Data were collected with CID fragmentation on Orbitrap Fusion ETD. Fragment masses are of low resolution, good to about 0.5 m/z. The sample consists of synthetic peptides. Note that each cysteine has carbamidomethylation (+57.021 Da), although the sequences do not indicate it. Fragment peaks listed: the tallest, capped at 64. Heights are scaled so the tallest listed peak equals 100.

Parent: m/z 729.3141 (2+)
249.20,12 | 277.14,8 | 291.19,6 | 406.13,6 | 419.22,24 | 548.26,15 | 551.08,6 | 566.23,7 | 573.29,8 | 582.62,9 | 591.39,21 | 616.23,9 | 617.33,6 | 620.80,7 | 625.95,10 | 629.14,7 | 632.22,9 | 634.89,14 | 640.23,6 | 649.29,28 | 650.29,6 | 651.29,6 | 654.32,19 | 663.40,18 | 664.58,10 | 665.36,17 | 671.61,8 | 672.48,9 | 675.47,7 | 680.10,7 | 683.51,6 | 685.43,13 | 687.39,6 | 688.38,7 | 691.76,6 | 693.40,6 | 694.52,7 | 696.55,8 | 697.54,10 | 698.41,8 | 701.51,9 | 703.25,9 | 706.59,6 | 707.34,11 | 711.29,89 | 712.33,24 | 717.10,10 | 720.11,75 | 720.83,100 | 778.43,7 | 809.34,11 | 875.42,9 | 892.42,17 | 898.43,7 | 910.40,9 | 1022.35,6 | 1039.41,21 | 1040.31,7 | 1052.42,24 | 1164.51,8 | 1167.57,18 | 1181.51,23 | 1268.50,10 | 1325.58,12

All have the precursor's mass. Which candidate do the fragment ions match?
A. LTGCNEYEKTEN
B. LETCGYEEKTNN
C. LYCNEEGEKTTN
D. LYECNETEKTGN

Option D: LYECNETEKTGN.

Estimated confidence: almost certain
Peak annotations:
249.20  a2
277.14  b2
291.19  y3
406.13  b3
419.22  y4
548.26  y5 or b4-H2O
566.23  b4
591.39  y10 2+
632.22  y6-NH3
634.89  b10 2+
649.29  y6
650.29  y6 iso1
663.40  b11 2+ or b5-NH3
720.11  p-H2O 2+
778.43  y7
809.34  b6
875.42  y8-NH3
892.42  y8
910.40  b7
1022.35  b8-NH3
1039.41  b8
1040.31  b8 iso1
1052.42  y9
1164.51  y10-NH3
1167.57  b9
1181.51  y10
1268.50  b10
1325.58  b11